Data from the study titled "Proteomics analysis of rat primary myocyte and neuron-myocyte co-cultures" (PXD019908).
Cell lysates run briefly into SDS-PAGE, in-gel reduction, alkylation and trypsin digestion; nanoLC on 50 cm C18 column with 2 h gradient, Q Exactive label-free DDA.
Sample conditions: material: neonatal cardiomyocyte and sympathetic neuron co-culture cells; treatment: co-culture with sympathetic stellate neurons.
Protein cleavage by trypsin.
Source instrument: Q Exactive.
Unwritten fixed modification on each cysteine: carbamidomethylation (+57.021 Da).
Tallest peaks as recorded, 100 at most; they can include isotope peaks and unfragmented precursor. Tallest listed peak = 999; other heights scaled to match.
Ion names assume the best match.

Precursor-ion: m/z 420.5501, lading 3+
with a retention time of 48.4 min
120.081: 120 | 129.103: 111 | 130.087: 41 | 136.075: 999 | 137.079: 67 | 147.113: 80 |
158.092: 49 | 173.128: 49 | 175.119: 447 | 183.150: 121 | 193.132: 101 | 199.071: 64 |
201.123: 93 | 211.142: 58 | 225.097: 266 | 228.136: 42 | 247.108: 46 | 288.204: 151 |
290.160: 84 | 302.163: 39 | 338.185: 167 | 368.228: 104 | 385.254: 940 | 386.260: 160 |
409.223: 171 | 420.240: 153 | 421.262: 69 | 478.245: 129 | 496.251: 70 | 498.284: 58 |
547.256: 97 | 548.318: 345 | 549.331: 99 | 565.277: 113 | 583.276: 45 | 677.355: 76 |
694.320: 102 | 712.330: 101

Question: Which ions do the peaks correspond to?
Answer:
* 136.075 = imm Y
* 137.079 = imm Y isotope
* 158.092 = y1-NH3
* 173.128 = int SL-CO
* 175.119 = y1
* 183.150 = int PI-CO
* 193.132 = y3 2+
* 201.123 = int SL
* 211.142 = int PI
* 225.097 = b2
* 288.204 = y2
* 338.185 = b3
* 368.228 = y3-NH3
* 385.254 = y3
* 386.260 = y3 isotope
* 409.223 = b4
* 478.245 = b5-H2O
* 496.251 = b5
* 548.318 = y4
* 565.277 = b6-H2O
* 583.276 = b6
* 677.355 = y5
* 694.320 = b7-H2O
* 712.330 = b7

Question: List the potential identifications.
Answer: HSLASSEYPIR
P(correct): 99%